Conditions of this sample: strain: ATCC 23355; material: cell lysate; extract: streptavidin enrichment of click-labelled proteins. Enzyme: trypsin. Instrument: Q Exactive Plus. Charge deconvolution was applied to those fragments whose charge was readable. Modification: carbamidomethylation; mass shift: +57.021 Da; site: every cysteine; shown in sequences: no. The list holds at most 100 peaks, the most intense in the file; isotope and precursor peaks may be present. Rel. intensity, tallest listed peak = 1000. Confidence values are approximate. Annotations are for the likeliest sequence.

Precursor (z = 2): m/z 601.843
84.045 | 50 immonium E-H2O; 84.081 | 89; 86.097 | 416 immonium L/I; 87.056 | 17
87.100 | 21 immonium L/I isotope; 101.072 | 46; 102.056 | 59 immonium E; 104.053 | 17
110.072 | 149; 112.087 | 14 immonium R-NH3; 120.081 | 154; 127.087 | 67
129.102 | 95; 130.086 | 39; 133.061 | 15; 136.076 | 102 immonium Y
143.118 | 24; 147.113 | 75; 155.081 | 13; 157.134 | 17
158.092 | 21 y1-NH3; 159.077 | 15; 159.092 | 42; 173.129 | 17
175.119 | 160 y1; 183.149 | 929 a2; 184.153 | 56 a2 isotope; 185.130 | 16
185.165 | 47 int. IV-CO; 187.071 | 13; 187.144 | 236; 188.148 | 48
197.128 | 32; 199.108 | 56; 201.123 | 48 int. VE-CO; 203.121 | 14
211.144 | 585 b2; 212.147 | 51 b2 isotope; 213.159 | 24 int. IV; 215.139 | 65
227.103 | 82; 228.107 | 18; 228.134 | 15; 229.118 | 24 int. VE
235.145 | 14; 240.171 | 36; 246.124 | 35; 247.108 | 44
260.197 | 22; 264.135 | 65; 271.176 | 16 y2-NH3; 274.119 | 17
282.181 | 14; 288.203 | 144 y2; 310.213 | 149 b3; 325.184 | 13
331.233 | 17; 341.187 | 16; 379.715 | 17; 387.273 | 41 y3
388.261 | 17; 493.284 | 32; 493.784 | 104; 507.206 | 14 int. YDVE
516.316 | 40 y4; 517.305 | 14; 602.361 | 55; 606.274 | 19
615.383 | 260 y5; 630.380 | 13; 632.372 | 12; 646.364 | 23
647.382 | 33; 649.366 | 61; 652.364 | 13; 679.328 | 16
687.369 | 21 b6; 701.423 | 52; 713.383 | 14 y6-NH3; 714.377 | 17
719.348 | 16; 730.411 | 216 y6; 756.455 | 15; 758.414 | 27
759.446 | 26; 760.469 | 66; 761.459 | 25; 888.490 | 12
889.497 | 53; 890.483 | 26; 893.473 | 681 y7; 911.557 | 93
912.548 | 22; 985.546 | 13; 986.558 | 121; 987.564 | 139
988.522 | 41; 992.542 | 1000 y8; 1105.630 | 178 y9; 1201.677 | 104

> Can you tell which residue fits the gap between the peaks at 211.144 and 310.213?
The peaks are 99.069 apart, matching valine (V) with residue mass 99.068.

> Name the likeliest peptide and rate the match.
- PIVYDVEVLR - 0.99

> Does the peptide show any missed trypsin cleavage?
The peptide contains none.